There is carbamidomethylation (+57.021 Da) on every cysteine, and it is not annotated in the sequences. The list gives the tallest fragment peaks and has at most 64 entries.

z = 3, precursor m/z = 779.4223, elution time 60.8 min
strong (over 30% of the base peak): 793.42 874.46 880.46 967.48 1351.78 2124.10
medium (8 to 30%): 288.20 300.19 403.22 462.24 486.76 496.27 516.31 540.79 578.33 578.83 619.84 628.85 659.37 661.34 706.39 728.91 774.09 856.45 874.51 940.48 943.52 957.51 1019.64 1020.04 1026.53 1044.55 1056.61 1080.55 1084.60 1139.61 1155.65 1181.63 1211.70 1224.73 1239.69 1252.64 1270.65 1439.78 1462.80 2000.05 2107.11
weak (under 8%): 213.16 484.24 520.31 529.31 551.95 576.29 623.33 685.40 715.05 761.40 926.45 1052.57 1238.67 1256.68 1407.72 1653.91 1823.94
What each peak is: y2 +IR at 288.20, y3 +D at 403.22, y4 +L at 516.31, y5 +W[+3.9949] at 706.39, y6 +S at 793.42, y7 +S at 880.46, y8 +S at 967.48, y8^2+ at 484.24, y9 +I at 1080.55, y9^2+ at 540.79, y10 +T at 1181.63, y11 +A at 1252.64, y13 +PI at 1462.80, y19 at 2124.10, b2 +IV at 213.16, b3 +S at 300.19, b6 +PVY at 659.37, b8 +TN at 874.46, b10 +PI at 1084.60, b11 +A at 1155.65, b12 +T at 1256.68, y16-17 at 1823.94, b8-18 at 856.45, b12-18 at 1238.67, b12-17 at 1239.69, b13-18 at 1351.78, b14-17 at 1439.78, a10 at 1056.61
Proposed peptide: IVSPVYTNPIATISSSW[+3.9949]LDIR
ID confidence: 0.90
Lower-ranked matches: -
Molecular formula: C106H170N26O33 | Theoretical neutral mass: 2335.2424 Da | Mass error: +1.2 ppm | Bond coverage: 14 of 20 | Protein's organism: Flavobacterium johnsoniae

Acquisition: Origin (species): Flavobacterium johnsoniae. The digestion used trypsin. The instrument used was timsTOF Pro.